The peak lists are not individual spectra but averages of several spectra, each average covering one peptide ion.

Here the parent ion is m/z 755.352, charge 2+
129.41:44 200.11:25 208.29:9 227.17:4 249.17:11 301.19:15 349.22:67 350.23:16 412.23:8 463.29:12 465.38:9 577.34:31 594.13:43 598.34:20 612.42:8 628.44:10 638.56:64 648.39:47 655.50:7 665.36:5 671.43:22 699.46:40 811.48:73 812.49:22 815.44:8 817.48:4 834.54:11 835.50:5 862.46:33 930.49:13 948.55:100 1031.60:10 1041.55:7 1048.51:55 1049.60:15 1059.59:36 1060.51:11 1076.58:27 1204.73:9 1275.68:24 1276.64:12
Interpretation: SFAQQHYADLSDK
Assignment confidence: very strong, 99%
PTMs: none; Formula: C66H96N18O23; Bond coverage: 9 of 12; Order not shown by the fragments: S1-F2, S11-K13
Assignments: y(8) = 948.55; y(7) = 811.48; y(3) = 349.22; y(11)^2 = 638.56; b(9) = 1048.51; y(6) = 648.39; b(6) = 699.46; y(9)-NH3 = 1059.59; b(7) = 862.46; y(5) = 577.34; y(9) = 1076.58; y(11) = 1275.68; y(7) M+1 = 812.49; a(6) = 671.43; y(3) M+1 = 350.23; b(9) M+1 = 1049.60; y(8)-H2O = 930.49; y(11) M+1 = 1276.64; a(7) = 834.54; y(9)-NH3 M+1 = 1060.51; y(10) = 1204.73

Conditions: Sample organism: Zea mays. Precursor fragmentation: HCD. Expect fragment mass errors of up to 0.5 m/z.